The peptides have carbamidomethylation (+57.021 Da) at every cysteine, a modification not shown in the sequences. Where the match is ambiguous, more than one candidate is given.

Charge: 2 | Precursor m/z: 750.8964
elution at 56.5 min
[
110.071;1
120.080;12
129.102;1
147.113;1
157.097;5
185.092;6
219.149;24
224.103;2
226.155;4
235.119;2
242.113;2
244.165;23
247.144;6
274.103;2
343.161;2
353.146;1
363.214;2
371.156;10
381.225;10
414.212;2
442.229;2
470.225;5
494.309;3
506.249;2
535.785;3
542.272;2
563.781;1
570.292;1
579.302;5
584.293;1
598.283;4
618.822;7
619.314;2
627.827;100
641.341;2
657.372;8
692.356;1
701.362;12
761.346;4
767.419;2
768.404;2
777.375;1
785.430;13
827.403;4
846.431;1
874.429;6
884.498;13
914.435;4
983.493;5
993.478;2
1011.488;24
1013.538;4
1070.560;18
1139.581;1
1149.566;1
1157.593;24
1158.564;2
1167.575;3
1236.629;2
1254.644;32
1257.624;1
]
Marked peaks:
  110.071 imm(H)
  120.080 imm(F)
  129.102 y1-H2O+
  147.113 y1+
  157.097 internal-PS-CO
  185.092 internal-PS
  219.149 a2+
  224.103 internal-PSG-H2O
  226.155 y2-H2O+
  235.119 internal-HP
  242.113 internal-PSG
  244.165 y2+
  247.144 b2+
  274.103 internal-SGE
  363.214 y3-H2O+
  371.156 internal-PSGE
  381.225 y3+
  414.212 internal-YLH
  470.225 internal-PSGEV
  494.309 y4+
  535.785 y9++
  542.272 internal-QYLH
  570.292 y10-H2O++
  579.302 y10++
  598.283 internal-PSGEVQ
  618.822 y11-H2O++
  619.314 y11-NH3++
  627.827 y11++
  657.372 y5+
  692.356 y12-H2O++
  701.362 y12++
  768.404 y6-NH3+
  785.430 y6+
  884.498 y7+
  1013.538 y8+
  1070.560 y9+
  1139.581 y10-H2O+
  1157.593 y10+
  1236.629 y11-H2O+
  1254.644 y11+
  1257.624 b11+
Sequence: VFPSGEVQYLHPK
Estimated confidence: near certain
Runners-up: none in contention
Modified residues: none | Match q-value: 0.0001 | Protein match: Photosystem I reaction center subunit II, chloroplastic (KIW84_046436, A0A9D4XR09) | Position in protein: 153-165

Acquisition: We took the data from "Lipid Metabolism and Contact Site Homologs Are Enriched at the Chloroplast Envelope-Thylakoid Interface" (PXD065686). Sample organism: Lathyrus oleraceus. Sample conditions: material: chloroplast membrane fraction; extract: sucrose gradient membrane fraction, in-gel tryptic digest. enzyme=trypsin. These spectra were measured on Orbitrap Eclipse.